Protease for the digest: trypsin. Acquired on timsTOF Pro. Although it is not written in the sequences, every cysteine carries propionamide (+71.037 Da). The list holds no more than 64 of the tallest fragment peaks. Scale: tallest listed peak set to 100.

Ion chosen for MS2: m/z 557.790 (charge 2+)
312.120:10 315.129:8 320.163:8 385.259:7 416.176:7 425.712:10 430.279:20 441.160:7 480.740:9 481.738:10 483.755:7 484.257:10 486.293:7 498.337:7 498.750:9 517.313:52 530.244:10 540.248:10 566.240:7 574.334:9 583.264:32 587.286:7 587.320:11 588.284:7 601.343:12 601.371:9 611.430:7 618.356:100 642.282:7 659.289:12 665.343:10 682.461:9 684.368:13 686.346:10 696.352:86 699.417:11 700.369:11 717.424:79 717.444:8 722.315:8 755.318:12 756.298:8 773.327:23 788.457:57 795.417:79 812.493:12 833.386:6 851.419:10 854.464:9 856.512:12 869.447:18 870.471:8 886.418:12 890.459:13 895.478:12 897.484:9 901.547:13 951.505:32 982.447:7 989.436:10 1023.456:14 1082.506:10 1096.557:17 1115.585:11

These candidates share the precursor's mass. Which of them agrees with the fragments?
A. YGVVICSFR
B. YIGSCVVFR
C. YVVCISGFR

A, sequence YGVVICSFR.

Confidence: very likely
Ion assignments: 320.163: b3; 566.240: y4-NH3; 583.264: y4; 696.352: y5; 795.417: y6; 951.505: y8